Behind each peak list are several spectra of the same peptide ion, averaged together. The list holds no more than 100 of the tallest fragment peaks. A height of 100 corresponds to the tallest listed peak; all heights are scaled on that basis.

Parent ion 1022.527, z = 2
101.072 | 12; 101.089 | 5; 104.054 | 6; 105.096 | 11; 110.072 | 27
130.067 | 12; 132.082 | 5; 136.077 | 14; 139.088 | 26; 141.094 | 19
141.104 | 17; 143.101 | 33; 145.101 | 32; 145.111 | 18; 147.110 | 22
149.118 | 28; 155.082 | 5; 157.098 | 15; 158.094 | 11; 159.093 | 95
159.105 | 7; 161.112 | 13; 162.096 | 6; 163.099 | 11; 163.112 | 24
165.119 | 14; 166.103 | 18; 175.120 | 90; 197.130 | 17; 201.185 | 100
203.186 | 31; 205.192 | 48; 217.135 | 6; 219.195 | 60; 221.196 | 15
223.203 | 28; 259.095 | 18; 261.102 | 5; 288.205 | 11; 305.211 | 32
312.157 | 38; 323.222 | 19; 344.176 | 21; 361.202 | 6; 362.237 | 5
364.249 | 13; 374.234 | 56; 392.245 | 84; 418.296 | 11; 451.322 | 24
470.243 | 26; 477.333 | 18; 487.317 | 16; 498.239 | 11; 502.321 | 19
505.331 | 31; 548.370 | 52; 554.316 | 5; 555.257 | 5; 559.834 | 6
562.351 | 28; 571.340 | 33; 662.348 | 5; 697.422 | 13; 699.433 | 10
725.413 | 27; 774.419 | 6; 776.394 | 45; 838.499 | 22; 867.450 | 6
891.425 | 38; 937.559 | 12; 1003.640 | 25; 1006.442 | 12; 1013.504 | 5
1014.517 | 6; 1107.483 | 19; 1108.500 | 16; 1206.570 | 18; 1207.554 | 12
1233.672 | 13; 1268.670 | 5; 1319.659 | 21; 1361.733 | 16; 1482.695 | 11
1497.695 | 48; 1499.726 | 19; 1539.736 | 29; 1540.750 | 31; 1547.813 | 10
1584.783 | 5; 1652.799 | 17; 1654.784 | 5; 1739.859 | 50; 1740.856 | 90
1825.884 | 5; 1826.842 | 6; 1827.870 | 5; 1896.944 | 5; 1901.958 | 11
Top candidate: (+304.21)-SIGYLVTDDNAMVWR
Chance of being right: 0.99
Other possibilities: none close
Modified residues: an iTRAQ 8-plex tag on the N-terminus; Formula: C84[13C]7H142N23[15N]O27S; Monoisotopic mass: 2043.0402 Da; Bonds covered: 13 of 14; Protein's organism: Escherichia coli; Order not shown by the fragments: A11-M12
Peak labels: 175.120 = y1 | 361.202 = y2 | 662.348 = y5 | 776.394 = y6 | 891.425 = y7 | 1006.442 = y8 | 1107.483 = y9 | 1206.570 = y10 | 1319.659 = y11 | 1482.695 = y12 | 1539.736 = y13 | 1652.799 = y14 | 392.245 = b1 | 505.331 = b2 | 562.351 = b3 | 725.413 = b4 | 838.499 = b5 | 937.559 = b6 | 1268.670 = b9 | 1584.783 = b12 | 158.094 = y1-17 | 344.176 = y2-17 | 487.317 = b2-18 | 364.249 = a1 | 477.333 = a2 | 697.422 = a4 | 1013.504 = parent-18(2+) | 104.054 = imm. M | 136.077 = imm. Y | 159.093 = imm. W | 305.211 = tag ion | 1108.500 = y9 iso1 | 1207.554 = y10 iso1 | 1540.750 = y13 iso1

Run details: The sample was obtained from Escherichia coli. MS2 fragmentation method: HCD.